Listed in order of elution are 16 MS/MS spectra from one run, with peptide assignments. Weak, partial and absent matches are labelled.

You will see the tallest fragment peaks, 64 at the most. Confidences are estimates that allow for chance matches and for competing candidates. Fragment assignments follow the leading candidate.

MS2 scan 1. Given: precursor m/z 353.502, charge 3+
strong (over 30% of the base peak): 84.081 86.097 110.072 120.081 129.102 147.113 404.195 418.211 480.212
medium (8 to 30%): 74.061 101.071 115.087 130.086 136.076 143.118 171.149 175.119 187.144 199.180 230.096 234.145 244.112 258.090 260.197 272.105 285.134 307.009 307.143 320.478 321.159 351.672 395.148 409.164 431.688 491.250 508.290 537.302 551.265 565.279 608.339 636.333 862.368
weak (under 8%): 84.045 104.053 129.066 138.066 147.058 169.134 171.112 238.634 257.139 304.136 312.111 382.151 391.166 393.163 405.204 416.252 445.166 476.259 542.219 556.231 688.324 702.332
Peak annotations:
120.081  immonium F
110.072  immonium H
418.211  y3+
84.081  immonium K-NH3
129.102  y1-H2O+
147.113  y1+
480.212  y7++
130.086  y1-NH3+
431.688  y6++
565.279  y4+
320.478  y7+++
321.159  y2+
395.148  int PC(cam)H
862.368  y6+
74.061  y1++
351.672  y5++
702.332  y5+
556.231  int HFPC(pam)
542.219  int PC(cam)HF
169.134  a2+
445.166  int C(cam)HF
Proposed sequence: VPC(cam)HFPC(pam)K
Match probability: 0.90
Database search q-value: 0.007 | Order taken from the database: none

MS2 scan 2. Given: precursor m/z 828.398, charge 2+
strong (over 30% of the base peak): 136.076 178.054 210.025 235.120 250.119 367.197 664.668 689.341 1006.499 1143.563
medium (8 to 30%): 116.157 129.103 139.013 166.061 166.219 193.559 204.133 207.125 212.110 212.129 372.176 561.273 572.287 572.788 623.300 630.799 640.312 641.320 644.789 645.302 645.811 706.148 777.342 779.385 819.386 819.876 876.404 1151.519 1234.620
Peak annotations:
367.197  y3+
136.076  immonium Y
250.119  a2+
1006.499  y10+
1143.563  y11+
689.341  y13++
572.788  y11++ isotope
129.103  y1-H2O+
204.133  y2+
819.386  parent-NH3++
779.385  y7+
572.287  y11++
1151.519  b11+
372.176  int PHH
561.273  y5+
876.404  b8+
644.789  b12++
777.342  b7+
Proposed sequence: NYPHHGAVAFGHYGK with an M+1 precursor
Match probability: 0.99
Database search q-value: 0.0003 | Order taken from the database: N1-Y2, P3-H4, G6-A7, A9-F10, G14-K15

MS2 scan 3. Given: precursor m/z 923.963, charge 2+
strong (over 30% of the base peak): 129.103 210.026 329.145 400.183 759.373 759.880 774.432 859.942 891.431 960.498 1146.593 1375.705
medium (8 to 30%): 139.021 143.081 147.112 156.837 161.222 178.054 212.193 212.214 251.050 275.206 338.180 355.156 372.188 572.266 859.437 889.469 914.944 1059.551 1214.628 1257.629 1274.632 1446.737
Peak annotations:
1146.593  y10+
1375.705  y12+
960.498  y8+
329.145  b4+
400.183  b5+
129.103  y1-H2O+
774.432  y6+
275.206  y2+
1059.551  y9+
372.188  a5+
143.081  b2+
914.944  parent-NH3++
1257.629  y11-NH3+
1446.737  y13+
889.469  y7+
147.112  y1+
572.266  b7+
Proposed sequence: AAEGAATQSVADQEEIKK with an M+1 precursor
Match probability: 0.99
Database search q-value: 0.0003 | Order taken from the database: E3-G4, Q13-I16

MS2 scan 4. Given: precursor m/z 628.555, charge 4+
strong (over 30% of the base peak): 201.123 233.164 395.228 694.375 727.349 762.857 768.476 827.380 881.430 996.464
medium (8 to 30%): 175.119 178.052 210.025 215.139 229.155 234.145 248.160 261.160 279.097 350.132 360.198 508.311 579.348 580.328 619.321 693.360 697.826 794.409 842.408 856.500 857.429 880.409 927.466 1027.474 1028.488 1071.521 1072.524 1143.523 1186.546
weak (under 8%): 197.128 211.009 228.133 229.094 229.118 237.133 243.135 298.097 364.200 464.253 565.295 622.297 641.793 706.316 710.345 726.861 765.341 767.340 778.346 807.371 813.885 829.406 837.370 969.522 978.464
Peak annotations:
827.380  b15++
694.375  y6+
727.349  b13++
762.857  b14++
395.228  y3+
248.160  y2+
508.311  y4+
579.348  y5+
215.139  a2+
350.132  int YDA
710.345  b6+
243.135  b2+
Proposed sequence: LESDHKHPHGLSDAEYDAIFTK with an M+1 precursor
Match probability: 0.90
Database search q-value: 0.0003 | Order taken from the database: L1-E2, S3-K6, H7-D13, T21-K22

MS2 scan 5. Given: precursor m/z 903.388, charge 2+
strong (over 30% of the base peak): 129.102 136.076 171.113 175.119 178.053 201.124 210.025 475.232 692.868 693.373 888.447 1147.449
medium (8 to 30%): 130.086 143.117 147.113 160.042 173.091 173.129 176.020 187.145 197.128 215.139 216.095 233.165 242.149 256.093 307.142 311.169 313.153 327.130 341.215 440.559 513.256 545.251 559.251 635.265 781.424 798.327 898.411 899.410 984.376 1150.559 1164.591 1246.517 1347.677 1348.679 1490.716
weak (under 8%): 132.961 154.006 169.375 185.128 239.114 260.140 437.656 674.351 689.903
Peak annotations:
475.232  y4+
129.102  y1-H2O+
136.076  immonium Y
171.113  b2+
1147.449  y9+
1246.517  y10+
635.265  y5+
984.376  y8+
307.142  y2+
242.149  b3+
798.327  y6+
559.251  b6+
130.086  y1-NH3+
147.113  y1+
143.117  a2+
Proposed sequence: VAAEGMVYADYC(cam)PAC(cam)K with an M+1 precursor
Match probability: 0.99
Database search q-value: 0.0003 | Order taken from the database: V1-A2, E4-M6, A9-D10, P13-A14

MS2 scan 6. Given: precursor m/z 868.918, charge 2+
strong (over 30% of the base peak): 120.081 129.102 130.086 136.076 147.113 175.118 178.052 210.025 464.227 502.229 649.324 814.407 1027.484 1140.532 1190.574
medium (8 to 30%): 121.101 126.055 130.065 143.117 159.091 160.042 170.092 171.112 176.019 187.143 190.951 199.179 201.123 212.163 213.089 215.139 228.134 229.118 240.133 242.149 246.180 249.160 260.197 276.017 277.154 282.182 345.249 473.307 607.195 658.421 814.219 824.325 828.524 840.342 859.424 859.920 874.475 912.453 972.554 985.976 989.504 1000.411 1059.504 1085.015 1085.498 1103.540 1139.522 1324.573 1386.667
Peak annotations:
129.102  y1-H2O+
147.113  y1+
120.081  immonium F
1190.574  y10+
130.086  y1-NH3+
246.180  y2+
874.475  y7+
859.920  parent-H2O++
345.249  y3+
1103.540  y9+
989.504  y8+
473.307  y4+
143.117  a2+
171.112  b2+
Proposed sequence: IGDNFSNDC(pam)NIQVVK
Match probability: 0.70

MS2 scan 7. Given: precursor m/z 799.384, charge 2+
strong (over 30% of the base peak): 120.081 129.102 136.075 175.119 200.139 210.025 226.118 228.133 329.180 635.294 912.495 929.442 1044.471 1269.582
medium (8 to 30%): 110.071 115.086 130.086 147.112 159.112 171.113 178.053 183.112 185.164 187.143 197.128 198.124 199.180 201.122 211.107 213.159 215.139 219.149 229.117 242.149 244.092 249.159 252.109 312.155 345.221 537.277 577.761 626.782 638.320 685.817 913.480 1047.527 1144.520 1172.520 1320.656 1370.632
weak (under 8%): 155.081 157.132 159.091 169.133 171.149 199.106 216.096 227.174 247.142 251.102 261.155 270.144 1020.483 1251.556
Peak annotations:
1269.582  y12+
1044.471  y10+
635.294  y12++
228.133  b2+
200.139  a2+
929.442  y9+
226.118  int PQ
329.180  b3+
175.119  y1+
120.081  immonium F
577.761  y11-H2O++
312.155  b3-NH3+
638.320  y6+
626.782  y12-NH3++
211.107  b2-NH3+
187.143  int IT-CO
215.139  int IT
1172.520  y11+
244.092  int QN(deam)
198.124  int PQ-CO
685.817  y13++
197.128  int IT-H2O
1370.632  y13+
171.113  int TP-CO
537.277  y5+
1251.556  y12-H2O+
199.106  int TP
216.096  int QN(deam)-CO
Proposed sequence: NITPQN(deam)GSFTSGFAR
Match probability: 0.99
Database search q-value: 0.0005 | Order taken from the database: N1-I2, G7-F9, S11-A14

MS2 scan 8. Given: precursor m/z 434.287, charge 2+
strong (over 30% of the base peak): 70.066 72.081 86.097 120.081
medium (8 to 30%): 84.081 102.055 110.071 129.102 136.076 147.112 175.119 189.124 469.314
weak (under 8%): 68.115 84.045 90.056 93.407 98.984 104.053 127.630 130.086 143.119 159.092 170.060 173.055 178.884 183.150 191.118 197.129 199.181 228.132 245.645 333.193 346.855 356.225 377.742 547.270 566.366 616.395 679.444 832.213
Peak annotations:
72.081  immonium V
86.097  immonium L/I
70.066  immonium P
84.081  immonium K-NH3
189.124  y2+
469.314  b4+
566.366  b5+
90.056  y1+
679.444  b6+
356.225  b3+
Proposed sequence: KLNIPIVA
Match probability: 0.70

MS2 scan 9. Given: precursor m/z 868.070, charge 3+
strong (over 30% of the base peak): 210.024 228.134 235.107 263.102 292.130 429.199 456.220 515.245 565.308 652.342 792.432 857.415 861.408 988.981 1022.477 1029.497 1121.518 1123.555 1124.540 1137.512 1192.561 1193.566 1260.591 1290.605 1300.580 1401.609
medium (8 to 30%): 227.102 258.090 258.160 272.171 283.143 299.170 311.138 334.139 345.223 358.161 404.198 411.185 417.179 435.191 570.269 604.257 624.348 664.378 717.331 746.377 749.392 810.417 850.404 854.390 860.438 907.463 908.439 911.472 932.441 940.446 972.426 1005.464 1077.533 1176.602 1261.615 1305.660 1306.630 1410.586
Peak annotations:
1123.555  y10+
988.981  y17++
652.342  y6+
292.130  b3+
456.220  y4+
604.257  int PC(cam)FAQ
940.446  y16++
908.439  y8-NH3+
334.139  int FAN(deam)
860.438  y15++
Proposed sequence: GAYFAN(deam)PC(cam)FAQIHPTC(cam)IPVHGDK with an M+1 precursor
Match probability: 0.75
Also possible: GAYFANPC(cam)FAQIHPTC(cam)IPVHGDK with an M+2 precursor - 0.15
Deamidation and a 13C precursor both add about 1 Da.

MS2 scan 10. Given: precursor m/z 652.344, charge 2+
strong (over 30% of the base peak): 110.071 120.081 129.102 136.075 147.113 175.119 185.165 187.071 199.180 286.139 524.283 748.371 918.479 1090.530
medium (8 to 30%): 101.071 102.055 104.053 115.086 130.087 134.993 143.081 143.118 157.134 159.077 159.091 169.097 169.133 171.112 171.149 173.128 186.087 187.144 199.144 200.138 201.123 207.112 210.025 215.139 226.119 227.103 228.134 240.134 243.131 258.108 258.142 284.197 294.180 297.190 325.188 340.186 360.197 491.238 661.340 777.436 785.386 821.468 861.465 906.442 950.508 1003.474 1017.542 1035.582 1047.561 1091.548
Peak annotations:
918.479  y10+
286.139  b3+
748.371  y8+
187.071  b2+
175.119  y1+
661.340  y7+
1017.542  y11+
102.055  immonium E
159.077  a2+
491.238  y5+
861.465  y9+
360.197  y4+
104.053  immonium M
186.087  int GAG
258.142  a3+
Proposed sequence: GEVVGISGLMGAGR with an M+1 precursor
Match probability: 0.99
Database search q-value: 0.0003 | Order taken from the database: G1-E2, G8-L9, G11-G13

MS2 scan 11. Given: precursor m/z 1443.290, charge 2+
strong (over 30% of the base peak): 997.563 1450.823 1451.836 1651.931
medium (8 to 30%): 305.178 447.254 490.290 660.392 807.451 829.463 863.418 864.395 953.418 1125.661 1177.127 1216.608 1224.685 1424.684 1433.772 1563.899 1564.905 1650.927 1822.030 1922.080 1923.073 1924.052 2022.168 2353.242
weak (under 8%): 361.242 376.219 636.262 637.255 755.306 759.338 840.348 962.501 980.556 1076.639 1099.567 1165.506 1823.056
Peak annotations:
1451.836  y15+ isotope
1450.823  y15+
997.563  y11+
1651.931  y17+ isotope
829.463  y9+
1923.073  y20+ isotope
1125.661  y12+
1650.927  y17+
1564.905  y16+ isotope
1433.772  b14+
447.254  y5+
1922.080  y20+
1563.899  y16+
305.178  y3+
1224.685  y25-NH3++
863.418  b8+
376.219  y4+
980.556  y11-NH3+
962.501  b9+
Proposed sequence: FTLGITDDVTGLSLPEVKPAPITAAAGTK with an M+2 precursor
Match probability: 0.90
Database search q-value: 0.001 | Order taken from the database: F1-D8, T10-L12, P15-V17, P19-A20, P21-A24, G27-K29

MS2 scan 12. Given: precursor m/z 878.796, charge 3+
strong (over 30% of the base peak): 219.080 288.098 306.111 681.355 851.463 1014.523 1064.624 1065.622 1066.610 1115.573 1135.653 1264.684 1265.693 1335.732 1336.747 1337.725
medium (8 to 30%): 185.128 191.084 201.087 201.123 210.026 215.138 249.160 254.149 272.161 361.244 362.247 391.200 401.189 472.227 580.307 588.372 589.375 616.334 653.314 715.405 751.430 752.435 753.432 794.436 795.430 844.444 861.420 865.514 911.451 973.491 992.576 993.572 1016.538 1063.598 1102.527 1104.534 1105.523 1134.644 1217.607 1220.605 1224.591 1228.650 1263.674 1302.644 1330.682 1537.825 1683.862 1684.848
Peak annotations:
1102.527  y9+
1217.607  b10+
715.405  y6+
1104.534  b9+
844.444  y7+
1330.682  b11+
249.160  a2+
1220.605  b21-H2O++
973.491  y8+
1302.644  y11+
616.334  y5+
Proposed sequence: YLQEIGREDLITVEEEVELAQR with an M+2 precursor
Match probability: 0.90
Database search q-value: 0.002 | Order taken from the database: Y1-D9, T12-V13, E18-R22

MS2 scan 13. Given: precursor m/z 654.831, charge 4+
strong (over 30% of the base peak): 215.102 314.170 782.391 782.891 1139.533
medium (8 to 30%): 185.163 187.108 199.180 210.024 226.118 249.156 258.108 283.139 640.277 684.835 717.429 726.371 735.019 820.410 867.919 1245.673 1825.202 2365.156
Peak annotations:
314.170  b3+
215.102  b2+
1139.533  y9+
782.891  y13++ isotope
782.391  y13++
726.371  y6+
640.277  int PQGWGN
226.118  int PQ
867.919  y15++
735.019  y19+++
187.108  a2+
283.139  int PQG
Proposed sequence: VDVVPQGWGNPVEVFEHALEHEK with an M+1 precursor
Match probability: 0.90
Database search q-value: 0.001 | Order taken from the database: V1-D2, P5-W8, G9-N10, P11-V14, F15-H17, A18-K23

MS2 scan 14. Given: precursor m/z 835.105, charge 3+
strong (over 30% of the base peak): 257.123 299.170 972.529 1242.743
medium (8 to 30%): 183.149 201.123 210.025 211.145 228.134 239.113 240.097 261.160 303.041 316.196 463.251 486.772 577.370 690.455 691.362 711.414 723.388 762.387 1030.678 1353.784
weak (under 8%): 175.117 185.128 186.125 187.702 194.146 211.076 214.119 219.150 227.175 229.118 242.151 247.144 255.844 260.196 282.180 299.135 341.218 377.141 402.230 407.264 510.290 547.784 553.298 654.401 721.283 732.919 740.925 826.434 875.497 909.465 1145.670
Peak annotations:
972.529  y9+
299.170  int AVQ
762.387  y7+
711.414  b6+
691.362  y6+
463.251  y4+
486.772  y9++
261.160  y2+
282.180  int PLA
909.465  b8-NH3+
341.218  int VQL
875.497  y8+
510.290  int PLALD
Proposed sequence: WAVQLLQSEFDNVPLALDTTNK with an M+1 precursor
Match probability: 0.85
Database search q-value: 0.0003 | Order taken from the database: W1-L6, Q7-V13, L17-D18, N21-K22

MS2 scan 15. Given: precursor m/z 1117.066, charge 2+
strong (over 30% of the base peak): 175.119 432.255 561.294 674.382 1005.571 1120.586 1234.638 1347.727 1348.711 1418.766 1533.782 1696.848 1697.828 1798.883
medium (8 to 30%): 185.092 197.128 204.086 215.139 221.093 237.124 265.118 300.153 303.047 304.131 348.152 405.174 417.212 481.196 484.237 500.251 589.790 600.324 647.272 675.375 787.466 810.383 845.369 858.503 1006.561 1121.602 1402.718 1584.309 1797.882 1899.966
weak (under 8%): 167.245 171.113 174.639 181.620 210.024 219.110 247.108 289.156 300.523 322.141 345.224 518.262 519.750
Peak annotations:
1234.638  y11+
1533.782  y14+
1005.571  y9+
1418.766  y13+
1347.727  y12+
1696.848  y15+
432.255  y4+
1120.586  y10+
674.382  y6+
175.119  y1+
561.294  y5+
1798.883  y16+ isotope
787.466  y7+
858.503  y8+
1797.882  y16+
304.131  int GYT-H2O
417.212  b4-H2O+
265.118  int YT
237.124  int YT-CO
221.093  int GY
300.153  int DAL
247.108  int YT-H2O
171.113  b2+
345.224  y3+
322.141  int GYT
219.110  int FA
518.262  b5-H2O+
Proposed sequence: IGYTTYDALNDFALLESAVR with an M+1 precursor
Match probability: 0.99
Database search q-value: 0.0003 | Order taken from the database: I1-G2, Y3-T4, A18-V19

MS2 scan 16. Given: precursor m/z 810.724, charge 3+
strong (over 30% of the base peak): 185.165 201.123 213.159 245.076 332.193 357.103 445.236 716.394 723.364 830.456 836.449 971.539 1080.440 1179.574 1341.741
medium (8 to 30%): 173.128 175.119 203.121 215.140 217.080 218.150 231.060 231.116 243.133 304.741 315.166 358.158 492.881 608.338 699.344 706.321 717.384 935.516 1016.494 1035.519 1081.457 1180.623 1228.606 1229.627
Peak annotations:
836.449  y7+
723.364  y6+
1080.440  b10+
332.193  y3+
1179.574  y10+
201.123  y2-NH3+
935.516  y8+
706.321  b7+
203.121  a2+
608.338  y5+
231.116  b2+
315.166  y3-NH3+
218.150  y2+
Proposed sequence: VMIAM(ox)GSVC(cam)DVADEVIDYLNAK with an M+1 precursor
Match probability: 0.85
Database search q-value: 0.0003 | Order taken from the database: V1-M2, I3-S7, V8-D10, V11-A12, D13-E14, Y18-L19, A21-K22

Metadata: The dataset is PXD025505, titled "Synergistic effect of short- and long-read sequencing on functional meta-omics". The study compares short-read, long-read and hybrid metagenomic assemblies for gene and protein prediction. For one human fecal sample from a healthy volunteer, metatranscriptomic and metaproteomic data were used to check the metagenome-based protein predictions. The single metaproteomic run is searched against the predicted protein databases. Experimental condition: organism: human gut metagenome; material: feces; clinical group: healthy; extract: protein fraction from sequential DNA/RNA/protein extraction, in-gel tryptic digest. Cleaved with trypsin. Mass spectrometer: Q Exactive HF.